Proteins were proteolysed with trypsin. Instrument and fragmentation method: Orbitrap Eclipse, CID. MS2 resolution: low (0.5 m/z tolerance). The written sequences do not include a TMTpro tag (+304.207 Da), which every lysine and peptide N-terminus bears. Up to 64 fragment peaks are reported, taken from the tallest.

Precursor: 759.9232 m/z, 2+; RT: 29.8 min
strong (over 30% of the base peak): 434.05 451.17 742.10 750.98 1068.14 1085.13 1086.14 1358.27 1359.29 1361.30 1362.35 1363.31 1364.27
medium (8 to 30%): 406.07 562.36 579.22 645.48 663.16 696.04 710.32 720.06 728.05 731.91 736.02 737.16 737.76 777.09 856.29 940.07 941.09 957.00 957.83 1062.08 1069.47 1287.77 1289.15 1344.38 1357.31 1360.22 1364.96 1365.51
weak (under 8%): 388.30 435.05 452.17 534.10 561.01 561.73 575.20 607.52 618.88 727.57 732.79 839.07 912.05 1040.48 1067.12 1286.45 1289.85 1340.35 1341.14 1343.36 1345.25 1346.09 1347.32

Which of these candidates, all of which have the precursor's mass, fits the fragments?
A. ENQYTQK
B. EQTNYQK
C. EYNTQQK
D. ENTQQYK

B: EQTNYQK. The number of matched b and y ions is 7 for A, 12 for B, 6 for C and 6 for D.

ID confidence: 0.99
Labelled peaks:
a1+ 406.07
b1+ 434.05
b1+ iso1 435.05
y1+ 451.17
y1+ iso1 452.17
a2+ 534.10
b2+ or y2-NH3+ 562.36
y2+ 579.22
b3+ 663.16
y3+ 742.10
precursor-H2O++ 750.98
b4+ 777.09
y4+ 856.29
a6+ 1040.48
b6+ 1068.14
y6+ 1085.13